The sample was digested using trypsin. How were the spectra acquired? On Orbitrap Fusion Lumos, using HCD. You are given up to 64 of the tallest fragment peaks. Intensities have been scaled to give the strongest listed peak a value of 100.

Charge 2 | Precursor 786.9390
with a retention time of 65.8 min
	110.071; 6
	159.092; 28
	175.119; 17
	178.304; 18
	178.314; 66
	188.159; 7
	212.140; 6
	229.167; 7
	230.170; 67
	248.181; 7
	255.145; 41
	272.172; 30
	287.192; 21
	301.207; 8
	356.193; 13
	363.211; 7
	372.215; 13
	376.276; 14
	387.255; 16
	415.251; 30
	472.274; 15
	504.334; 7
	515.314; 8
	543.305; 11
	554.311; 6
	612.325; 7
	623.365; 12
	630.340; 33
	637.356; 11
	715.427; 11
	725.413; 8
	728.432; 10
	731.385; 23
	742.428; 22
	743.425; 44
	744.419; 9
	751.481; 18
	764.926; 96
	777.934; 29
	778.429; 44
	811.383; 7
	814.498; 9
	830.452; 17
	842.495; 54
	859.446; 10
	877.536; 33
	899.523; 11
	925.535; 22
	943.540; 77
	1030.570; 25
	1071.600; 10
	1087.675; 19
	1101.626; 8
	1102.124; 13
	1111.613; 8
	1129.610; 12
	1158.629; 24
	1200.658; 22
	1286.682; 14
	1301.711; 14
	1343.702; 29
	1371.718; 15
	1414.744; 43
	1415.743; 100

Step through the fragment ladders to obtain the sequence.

For the precursor at m/z 786.9390 in charge state 2+, the neutral mass is 1571.863 Da.

y series, C-terminal residue first, counted from water plus a proton (19.018):
y1 175.119: +156.101 = R
y2 272.172: +97.053 = P
y? 731.385: +459.213 = residues not identified by this step
y? 830.452: +99.067 = V
y? 1030.570: +200.118 = possibly L/I + S, or T + V
y? 1158.629: +128.059 = Q
y? 1286.682: +128.053 = Q
Between the last y ion and the whole peptide (MH+): 286.19 = G with the terminal +229.16

b ions in order from the N-terminus, measured from a proton (1.007):
b1 287.192: +286.185 = G with the terminal +229.16
b2 415.251: +128.059 = Q
b3 543.305: +128.054 = Q
b4 630.340: +87.035 = S
b5 743.425: +113.085 = L/I
b6 842.495: +99.070 = V
b7 943.540: +101.045 = T
b9 1200.658: +257.118 = possibly A + W, or E + Q
b10 1301.711: +101.053 = T
Subtracting water and the last b ion from MH+: 253.15 = possibly P + R

Together the steps give (+229.16)-GQQSLVT[257.118 Da]TPR, with each open stretch written as its mass. Read L as L or I.

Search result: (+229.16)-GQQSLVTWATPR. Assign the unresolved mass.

The gap of 257.118 is WA, calculated 257.116.
Whole peptide: calculated 1571.862 Da, measured 1571.863.

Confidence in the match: secure
Ions assigned: 159.09: Imm-W, 175.12: y1, 230.17: whole tag, 255.15: y2-NH3, 272.17: y2, 287.19: b1, 356.19: y3-NH3, 387.26: a2, 415.25: b2, 472.27: y8 2+, 515.31: a3, 543.31: b3, 612.33: b4-H2O, 630.34: b4, 715.43: a5, 725.41: b5-H2O, 731.39: y6, 743.43: b5, 777.93: precursor-H2O 2+, 778.43: precursor-NH3 2+, 814.50: a6, 830.45: y7, 842.50: b6, 925.54: b7-H2O, 943.54: b7, 1030.57: y9, 1111.61: b8-H2O, 1158.63: y10, 1200.66: b9, 1286.68: y11, 1301.71: b10